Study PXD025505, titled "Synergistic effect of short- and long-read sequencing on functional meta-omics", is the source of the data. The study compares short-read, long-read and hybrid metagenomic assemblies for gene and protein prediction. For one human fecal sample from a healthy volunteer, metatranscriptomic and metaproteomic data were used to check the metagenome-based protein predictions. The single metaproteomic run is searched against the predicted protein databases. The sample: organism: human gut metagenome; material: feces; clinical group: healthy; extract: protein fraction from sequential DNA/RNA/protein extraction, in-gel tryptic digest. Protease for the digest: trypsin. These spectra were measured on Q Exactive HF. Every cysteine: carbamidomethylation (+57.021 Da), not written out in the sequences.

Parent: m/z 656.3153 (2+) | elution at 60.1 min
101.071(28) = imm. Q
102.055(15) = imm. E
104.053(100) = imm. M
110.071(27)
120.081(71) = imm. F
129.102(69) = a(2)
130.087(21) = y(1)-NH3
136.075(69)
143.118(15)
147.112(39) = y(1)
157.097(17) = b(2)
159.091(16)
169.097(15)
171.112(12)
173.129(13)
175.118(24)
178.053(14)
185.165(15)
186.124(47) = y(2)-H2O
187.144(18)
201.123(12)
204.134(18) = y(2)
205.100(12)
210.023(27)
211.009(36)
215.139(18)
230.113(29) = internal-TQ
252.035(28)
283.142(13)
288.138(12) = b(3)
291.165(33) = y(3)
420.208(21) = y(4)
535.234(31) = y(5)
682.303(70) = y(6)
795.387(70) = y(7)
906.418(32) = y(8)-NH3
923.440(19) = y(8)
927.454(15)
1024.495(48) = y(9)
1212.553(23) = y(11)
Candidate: VGMTQLFDESGK, secure
Chemical formula: C56H90N14O20S; Theoretical neutral mass: 1310.6177 Da; Explained intensity: 67%; Backbone bonds with an ion: 11 of 11; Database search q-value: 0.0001; Observed mass: 1310.616 Da; Order not shown by the fragments: none